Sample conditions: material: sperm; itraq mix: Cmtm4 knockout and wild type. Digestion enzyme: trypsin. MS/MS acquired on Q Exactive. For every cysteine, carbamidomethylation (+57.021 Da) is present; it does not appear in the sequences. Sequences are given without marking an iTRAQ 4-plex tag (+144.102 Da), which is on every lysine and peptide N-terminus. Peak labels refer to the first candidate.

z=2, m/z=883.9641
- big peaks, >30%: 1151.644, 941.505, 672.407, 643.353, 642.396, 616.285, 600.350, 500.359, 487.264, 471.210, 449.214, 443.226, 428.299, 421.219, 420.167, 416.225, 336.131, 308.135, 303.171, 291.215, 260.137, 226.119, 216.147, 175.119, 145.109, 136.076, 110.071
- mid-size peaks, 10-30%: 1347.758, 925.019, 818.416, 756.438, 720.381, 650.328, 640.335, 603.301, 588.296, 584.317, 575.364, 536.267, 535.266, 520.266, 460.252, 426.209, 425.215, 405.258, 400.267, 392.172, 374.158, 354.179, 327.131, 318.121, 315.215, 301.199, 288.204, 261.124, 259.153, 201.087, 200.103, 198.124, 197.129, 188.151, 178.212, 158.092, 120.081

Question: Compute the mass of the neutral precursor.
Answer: Applying (m/z − 1.00728) × 2 yields 1765.914 Da.

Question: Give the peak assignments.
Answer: tag ion = 145.109 | y1-NH3 = 158.092 | y1 = 175.119 | b1 = 260.137 | internal PGDG = 327.131 | a2 = 392.172 | b2 = 420.167 | y4 = 500.359 | a4 = 588.296 | b4 = 616.285 | y6 = 672.407 | y9 = 941.505 | y11 = 1151.644 | y13 = 1347.758

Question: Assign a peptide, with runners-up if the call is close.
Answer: DCPVPLPGDGDLLVR - almost certain, 99%

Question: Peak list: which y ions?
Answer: y1, y4, y6, y9, y11 and y13.